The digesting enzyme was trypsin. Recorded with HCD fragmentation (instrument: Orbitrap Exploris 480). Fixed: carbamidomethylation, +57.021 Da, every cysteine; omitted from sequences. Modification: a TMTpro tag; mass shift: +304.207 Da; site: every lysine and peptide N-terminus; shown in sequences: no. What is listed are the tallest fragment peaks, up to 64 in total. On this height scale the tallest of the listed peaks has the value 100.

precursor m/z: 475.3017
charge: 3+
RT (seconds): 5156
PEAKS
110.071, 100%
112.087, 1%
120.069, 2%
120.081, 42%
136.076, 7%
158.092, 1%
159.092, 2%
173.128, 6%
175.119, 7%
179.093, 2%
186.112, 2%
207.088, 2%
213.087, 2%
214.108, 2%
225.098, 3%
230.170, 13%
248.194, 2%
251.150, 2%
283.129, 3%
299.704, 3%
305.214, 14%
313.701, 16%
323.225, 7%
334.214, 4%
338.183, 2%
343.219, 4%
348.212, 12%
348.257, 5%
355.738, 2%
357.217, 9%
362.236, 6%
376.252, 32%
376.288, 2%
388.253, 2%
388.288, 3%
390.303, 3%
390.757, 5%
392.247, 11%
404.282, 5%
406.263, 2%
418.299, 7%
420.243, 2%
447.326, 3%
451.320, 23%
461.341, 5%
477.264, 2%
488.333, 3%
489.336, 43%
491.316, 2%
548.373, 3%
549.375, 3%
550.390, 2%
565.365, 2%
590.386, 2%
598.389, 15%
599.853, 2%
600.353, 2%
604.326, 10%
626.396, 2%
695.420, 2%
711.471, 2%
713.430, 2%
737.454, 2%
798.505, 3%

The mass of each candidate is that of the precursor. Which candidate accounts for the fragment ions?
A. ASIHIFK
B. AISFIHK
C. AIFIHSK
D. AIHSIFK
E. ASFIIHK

D, which is AIHSIFK. Counting the matched b and y ions gives 7 for A, 3 for B, 3 for C, 10 for D and 2 for E.

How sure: almost certain, 99%
Annotation: 451.320 is y1, 598.389 is y2, 711.471 is y3, 798.505 is y4, 376.252 is b1, 489.336 is b2, 626.396 is b3, 313.701 is b3^2+, 713.430 is b4, 357.217 is b4^2+, 695.420 is b4-18, 348.212 is b4-18^2+, 348.257 is a1, 461.341 is a2, 207.088 is internal-HS-18, 225.098 is internal-HS, 251.150 is internal-IH, 338.183 is internal-IHS, 110.071 is immonium H, 120.081 is immonium F, 305.214 is intact tag